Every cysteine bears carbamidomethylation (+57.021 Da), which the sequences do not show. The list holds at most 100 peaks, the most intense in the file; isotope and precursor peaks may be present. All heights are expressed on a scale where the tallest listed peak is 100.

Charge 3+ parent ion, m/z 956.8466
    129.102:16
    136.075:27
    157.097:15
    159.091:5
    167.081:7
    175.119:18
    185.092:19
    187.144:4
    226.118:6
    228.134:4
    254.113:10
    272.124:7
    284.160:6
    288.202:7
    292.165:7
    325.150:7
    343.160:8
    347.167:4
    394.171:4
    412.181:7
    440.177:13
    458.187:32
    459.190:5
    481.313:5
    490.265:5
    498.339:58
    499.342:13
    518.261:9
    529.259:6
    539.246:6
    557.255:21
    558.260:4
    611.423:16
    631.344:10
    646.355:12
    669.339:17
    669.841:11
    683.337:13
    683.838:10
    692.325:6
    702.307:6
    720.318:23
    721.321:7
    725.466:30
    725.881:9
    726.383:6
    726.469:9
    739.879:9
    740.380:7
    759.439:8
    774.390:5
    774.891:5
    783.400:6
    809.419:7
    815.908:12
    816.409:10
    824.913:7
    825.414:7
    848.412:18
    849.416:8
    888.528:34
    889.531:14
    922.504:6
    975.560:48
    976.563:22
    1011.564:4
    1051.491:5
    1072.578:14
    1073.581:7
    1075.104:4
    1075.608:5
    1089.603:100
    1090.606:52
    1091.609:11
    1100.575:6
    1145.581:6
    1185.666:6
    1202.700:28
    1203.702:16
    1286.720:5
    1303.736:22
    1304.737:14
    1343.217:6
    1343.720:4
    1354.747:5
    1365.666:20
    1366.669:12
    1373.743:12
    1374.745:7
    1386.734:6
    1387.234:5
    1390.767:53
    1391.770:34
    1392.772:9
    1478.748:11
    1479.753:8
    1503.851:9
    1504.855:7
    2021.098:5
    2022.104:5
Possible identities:
1) PSSADVYKPSLGYISTLNSYNLPILR [very strong, 99%]
Modified residues: none | Theoretical neutral mass: 2867.5069 Da | Mass error: +3.9 ppm | Intensity explained: 81%
Peak identities: 136.08 (immonium Y); 157.10 (a2); 167.08 (b2-H2O); 175.12 (y1); 185.09 (b2); 228.13 (internal LN); 254.11 (b3-H2O); 272.12 (b3); 288.20 (y2); 292.17 (internal YK); 325.15 (b4-H2O); 343.16 (b4); 440.18 (b5-H2O); 458.19 (b5); 459.19 (b5 isotope); 481.31 (y4-NH3); 498.34 (y4); 499.34 (y4 isotope); 518.26 (internal PSLGY); 529.26 (a6); 539.25 (b6-H2O); 557.26 (b6); 558.26 (b6 isotope); 611.42 (y5); 631.34 (internal PSLGYI); 683.34 (b13^2+); 683.84 (b13^2+ isotope); 692.33 (a7); 702.31 (b7-H2O); 720.32 (b7); 721.32 (b7 isotope); 725.47 (y6); 726.47 (y6 isotope); 739.88 (b14^2+); 740.38 (b14^2+ isotope); 774.39 (b15-H2O^2+); 774.89 (b15-H2O^2+ isotope); 783.40 (b15^2+); 824.91 (b16-H2O^2+); 825.41 (b16-H2O^2+ isotope); 848.41 (b8); 849.42 (b8 isotope); 888.53 (y7); 889.53 (y7 isotope); 975.56 (y8); 976.56 (y8 isotope); 1072.58 (y9-NH3); 1073.58 (y9-NH3 isotope); 1075.10 (y19^2+); 1075.61 (y19^2+ isotope); 1089.60 (y9); 1090.61 (y9 isotope); 1091.61 (y9 2nd isotope); 1145.58 (b11); 1185.67 (y10-NH3); 1303.74 (y11); 1304.74 (y11 isotope); 1365.67 (b13); 1366.67 (b13 isotope); 1373.74 (y12-NH3); 1374.75 (y12-NH3 isotope); 1390.77 (y12); 1391.77 (y12 isotope); 1392.77 (y12 2nd isotope); 1478.75 (b14); 1479.75 (b14 isotope); 1503.85 (y13); 1504.86 (y13 isotope); 2021.10 (y18); 2022.10 (y18 isotope)

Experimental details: The sample: organism: Brassica napus; material: rapeseed protein isolate; extract: alkaline extraction, acid precipitation, soluble at pH 7.2, ultrafiltration 3 kDa. Digestion: trypsin. Run on Orbitrap Exploris 480, fragmented with HCD.